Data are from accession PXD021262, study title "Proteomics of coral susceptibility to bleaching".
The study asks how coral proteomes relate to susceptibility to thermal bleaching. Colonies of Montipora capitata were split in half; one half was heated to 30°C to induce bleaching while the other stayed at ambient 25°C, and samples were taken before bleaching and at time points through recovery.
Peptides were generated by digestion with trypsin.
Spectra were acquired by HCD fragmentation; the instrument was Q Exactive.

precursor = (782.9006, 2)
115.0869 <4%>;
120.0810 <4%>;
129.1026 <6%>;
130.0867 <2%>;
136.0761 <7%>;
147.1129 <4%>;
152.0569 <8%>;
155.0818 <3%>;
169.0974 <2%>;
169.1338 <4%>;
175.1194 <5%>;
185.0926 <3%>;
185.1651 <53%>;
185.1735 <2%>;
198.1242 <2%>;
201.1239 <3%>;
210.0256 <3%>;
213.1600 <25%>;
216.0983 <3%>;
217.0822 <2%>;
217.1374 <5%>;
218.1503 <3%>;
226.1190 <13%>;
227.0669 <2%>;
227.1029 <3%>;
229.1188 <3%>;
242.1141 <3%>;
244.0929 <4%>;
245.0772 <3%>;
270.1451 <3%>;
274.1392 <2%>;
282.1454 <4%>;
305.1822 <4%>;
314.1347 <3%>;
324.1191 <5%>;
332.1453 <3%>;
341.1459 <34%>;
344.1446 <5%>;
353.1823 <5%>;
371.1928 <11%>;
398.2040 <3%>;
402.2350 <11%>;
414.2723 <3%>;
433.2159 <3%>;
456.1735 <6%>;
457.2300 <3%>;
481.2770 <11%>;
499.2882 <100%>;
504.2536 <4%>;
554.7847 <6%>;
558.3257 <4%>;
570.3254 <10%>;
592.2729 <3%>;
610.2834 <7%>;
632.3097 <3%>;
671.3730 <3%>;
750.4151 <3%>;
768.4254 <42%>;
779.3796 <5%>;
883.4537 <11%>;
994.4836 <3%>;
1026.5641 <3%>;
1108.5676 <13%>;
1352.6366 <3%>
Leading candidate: LVEDPQDPTAPPSAK
Match confidence: 0.99
Competing matches: n/a
PTMs: none
Mass error: +5.5 ppm
Backbone bonds with an ion: 11 of 14
Interpreted peaks:
147.1129: y1
218.1503: y2
305.1822: y3
402.2350: y4
499.2882: y5
570.3254: y6
671.3730: y7
768.4254: y8
883.4537: y9
1108.5676: y11
554.7847: y11^2
1352.6366: y13
213.1600: b2
457.2300: b4
129.1026: y1-H2O
130.0867: y1-NH3
201.1239: y2-NH3
481.2770: y5-H2O
750.4151: y8-H2O
994.4836: y10-NH3
185.1651: a2
169.0974: int. AP
185.0926: int. PS
198.1242: int. PQ-CO
216.0983: int. QD-CO
217.0822: int. ED-CO
226.1190: int. PQ
227.0669: int. ED-H2O
229.1188: int. VE
244.0929: int. QD
245.0772: int. ED
270.1451: int. PTA
282.1454: int. PPS
314.1347: int. DPT
341.1459: int. DPQ
344.1446: int. VED
353.1823: int. APPS
456.1735: int. DPQD
610.2834: int. PQDPTA